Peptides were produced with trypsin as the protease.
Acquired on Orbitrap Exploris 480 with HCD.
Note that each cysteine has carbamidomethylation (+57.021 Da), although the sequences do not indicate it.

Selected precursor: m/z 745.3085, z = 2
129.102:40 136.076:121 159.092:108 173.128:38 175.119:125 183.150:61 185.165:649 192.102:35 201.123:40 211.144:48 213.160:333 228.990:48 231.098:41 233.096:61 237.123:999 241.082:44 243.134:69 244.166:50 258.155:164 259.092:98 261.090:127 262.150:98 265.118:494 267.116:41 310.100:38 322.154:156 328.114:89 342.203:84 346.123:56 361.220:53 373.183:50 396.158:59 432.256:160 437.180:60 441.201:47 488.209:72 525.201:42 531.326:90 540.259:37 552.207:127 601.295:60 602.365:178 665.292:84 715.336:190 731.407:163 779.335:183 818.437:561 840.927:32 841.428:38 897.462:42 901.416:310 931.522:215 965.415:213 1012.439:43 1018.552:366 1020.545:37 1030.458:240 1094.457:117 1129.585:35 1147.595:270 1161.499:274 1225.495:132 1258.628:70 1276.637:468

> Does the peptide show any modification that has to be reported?
Yes, this peptide carries oxidation on M10.

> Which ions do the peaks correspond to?
136.08 (imm Y), 159.09 (imm W), 175.12 (y1), 237.12 (a2), 258.16 (y2-CH4SO), 265.12 (b2), 322.15 (y2), 373.18 (y3-CH4SO), 396.16 (b3), 437.18 (y3), 488.21 (y4-CH4SO), 525.20 (b4), 552.21 (y4), 601.30 (y5-CH4SO), 665.29 (y5), 715.34 (y6-CH4SO), 779.34 (y6), 901.42 (y7-CH4SO), 965.42 (y7), 1030.46 (y8-CH4SO), 1094.46 (y8), 1161.50 (y9-CH4SO), 1225.50 (y9)

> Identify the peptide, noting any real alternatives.
  TYMEWNIDDM[+15.9949]R	0.99

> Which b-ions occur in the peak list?
b2, b3 and b4.

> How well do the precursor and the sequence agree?
The calculated value is m/z 745.3080, and the resulting error is +0.7 ppm.

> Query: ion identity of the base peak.
Peak m/z 237.123 -> a2: the first 2 residues (TY), charge 1+, minus CO.

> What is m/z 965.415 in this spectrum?
m/z 965.415 is due to y7, that is, the last 7 residues (WNIDDMR), charge 1+.